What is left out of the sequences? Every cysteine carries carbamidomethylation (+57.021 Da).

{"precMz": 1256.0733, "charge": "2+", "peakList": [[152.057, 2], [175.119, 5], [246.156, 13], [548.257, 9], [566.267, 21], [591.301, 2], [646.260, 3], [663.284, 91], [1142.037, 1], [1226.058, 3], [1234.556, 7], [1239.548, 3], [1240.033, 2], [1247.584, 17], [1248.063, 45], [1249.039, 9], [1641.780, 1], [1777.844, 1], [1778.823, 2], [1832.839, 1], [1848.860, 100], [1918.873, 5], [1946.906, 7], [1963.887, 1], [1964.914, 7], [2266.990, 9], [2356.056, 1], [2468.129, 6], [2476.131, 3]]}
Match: NNYRN(deam)AHSATTWSGQYVGGAEAR, moderate; or NNYRNAHSATTWSGQ(deam)YVGGAEAR, very low
Neutral mass: 2510.132 Da
Peak assignments under the best match:
mz,ion
175.119,y1
246.156,y2
548.257,b4
646.260,b5-NH3
663.284,b5
1142.037,y21²⁺
1848.860,y18
1963.887,y19

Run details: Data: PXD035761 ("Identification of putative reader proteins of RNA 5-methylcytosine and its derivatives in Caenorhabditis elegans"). Material from Caenorhabditis elegans was analysed. Enzymatic digestion was performed using trypsin. Recorded on Q Exactive. Fragments with a clear isotope pattern were recalculated as singly charged ions.